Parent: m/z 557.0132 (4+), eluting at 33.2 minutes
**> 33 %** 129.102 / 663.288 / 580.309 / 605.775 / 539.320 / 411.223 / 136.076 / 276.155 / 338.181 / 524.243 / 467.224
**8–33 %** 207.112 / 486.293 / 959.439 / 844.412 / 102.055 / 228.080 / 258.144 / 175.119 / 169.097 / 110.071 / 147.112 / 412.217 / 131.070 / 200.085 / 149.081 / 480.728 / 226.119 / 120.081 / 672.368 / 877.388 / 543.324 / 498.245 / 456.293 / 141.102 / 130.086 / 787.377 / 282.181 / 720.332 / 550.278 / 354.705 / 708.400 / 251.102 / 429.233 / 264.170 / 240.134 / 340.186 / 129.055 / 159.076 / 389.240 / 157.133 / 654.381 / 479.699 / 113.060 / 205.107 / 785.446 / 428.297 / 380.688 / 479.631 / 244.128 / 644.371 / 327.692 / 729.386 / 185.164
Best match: LKTEEGEIDYSAEEGENRR
Certainty: strong
Mods: none | Formula: C91H145N27O38 | Theoretical neutral mass: 2224.0244 Da | Explained intensity: 22% | Bonds covered: 8 of 18 | Protein: Heterogeneous nuclear ribonucleoprotein L-like (HNRNPLL, Q8WVV9) | Position in protein: 25-43 | Precursor neutral mass: 2224.024 Da | Order taken from the database: L1-E4, E5-E7, A12-E13, E14-R18
Labelled peaks:
- 663.288: y11++
- 605.775: y10++
- 136.076: imm(Y)
- 524.243: y9++
- 102.055: imm(E)
- 175.119: y1+
- 480.728: y8++
- 877.388: y15++
- 787.377: b7+
- 380.688: y6++
Another precursor seems to contribute: RVSISEGDDKIEYR, 3+, precursor 556.28. Ions: y2+ 338.181, b4+ 456.293, y3+ 467.224, b5+ 543.324, y4+ 580.309, b6+ 672.368, y5+ 708.400, b7+ 729.386, b8+ 844.412, b9+ 959.439

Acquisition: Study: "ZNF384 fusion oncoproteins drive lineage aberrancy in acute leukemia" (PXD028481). The sample was obtained from Homo sapiens. The digest was prepared with trypsin. Fragmentation was carried out by HCD, with Q Exactive as the instrument.